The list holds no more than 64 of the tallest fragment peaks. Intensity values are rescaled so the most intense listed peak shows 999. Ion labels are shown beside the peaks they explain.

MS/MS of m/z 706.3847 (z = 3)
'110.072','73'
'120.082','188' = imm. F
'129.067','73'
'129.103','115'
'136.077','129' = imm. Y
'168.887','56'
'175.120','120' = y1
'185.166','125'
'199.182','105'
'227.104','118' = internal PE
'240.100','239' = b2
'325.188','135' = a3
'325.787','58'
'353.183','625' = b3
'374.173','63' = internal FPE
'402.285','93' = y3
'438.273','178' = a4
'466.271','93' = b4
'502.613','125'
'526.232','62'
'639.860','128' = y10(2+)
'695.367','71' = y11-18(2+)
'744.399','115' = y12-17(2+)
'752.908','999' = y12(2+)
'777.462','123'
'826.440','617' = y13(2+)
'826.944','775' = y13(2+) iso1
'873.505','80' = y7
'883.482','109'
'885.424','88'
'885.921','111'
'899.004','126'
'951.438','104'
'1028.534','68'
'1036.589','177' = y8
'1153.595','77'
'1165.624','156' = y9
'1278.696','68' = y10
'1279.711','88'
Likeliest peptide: (pyro)-EQLIFPEIEYDKIDKVR
ID confidence: 75%
Neutral mass: 2116.132 Da

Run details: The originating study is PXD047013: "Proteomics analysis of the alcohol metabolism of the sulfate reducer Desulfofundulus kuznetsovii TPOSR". The origin of the sample is Desulfofundulus sp. TPOSR. Recorded for this sample: strain: TPOSR (DSM 110707); genome: GCF_011393055.1; material: cells; treatment: lactate (20 mM) as electron donor; time: mid-exponential phase. Proteins were cut into peptides with trypsin. The fragmentation method was HCD, and the measurements were made on Orbitrap Exploris 480.